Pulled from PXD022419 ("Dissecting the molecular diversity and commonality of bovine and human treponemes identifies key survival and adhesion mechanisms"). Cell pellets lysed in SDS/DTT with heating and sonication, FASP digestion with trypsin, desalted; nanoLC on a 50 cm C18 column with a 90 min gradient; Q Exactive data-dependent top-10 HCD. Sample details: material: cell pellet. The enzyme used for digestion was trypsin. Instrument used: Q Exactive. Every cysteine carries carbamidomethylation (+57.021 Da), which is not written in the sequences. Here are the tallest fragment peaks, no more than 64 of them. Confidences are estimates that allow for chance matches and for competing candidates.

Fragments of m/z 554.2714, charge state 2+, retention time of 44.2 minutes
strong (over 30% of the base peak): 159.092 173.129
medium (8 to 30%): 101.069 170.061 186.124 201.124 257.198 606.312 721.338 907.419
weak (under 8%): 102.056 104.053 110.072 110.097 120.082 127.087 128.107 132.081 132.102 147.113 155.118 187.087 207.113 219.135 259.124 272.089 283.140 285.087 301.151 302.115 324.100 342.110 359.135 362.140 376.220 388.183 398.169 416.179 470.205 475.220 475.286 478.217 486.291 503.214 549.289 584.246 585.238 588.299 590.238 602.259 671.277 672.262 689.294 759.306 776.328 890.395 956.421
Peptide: TVWDGKDSSL
P(correct): 0.99
Other candidates: n/a
Mods: none
Formula: C48H74N12O18
Explained intensity: 62%
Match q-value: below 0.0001
Protein match: Diaminopropionate ammonia-lyase (ygeX, A0A0B7GRS5)
Position in protein: 391-400
Measured neutral mass: 1106.528 Da
Order not shown by the fragments: T1-V2, K6-S8
Assignments:
y1: 132.102
imm W: 159.092
a2: 173.129
internal GK: 186.124
b2: 201.124
y2: 219.135
internal DGK: 301.151
internal WD: 302.115
internal WDG: 359.135
internal GKDS: 388.183
internal DGKD: 416.179
y5: 549.289
y6-H2O: 588.299
y6: 606.312
y7: 721.338
y8-NH3: 890.395
y8: 907.419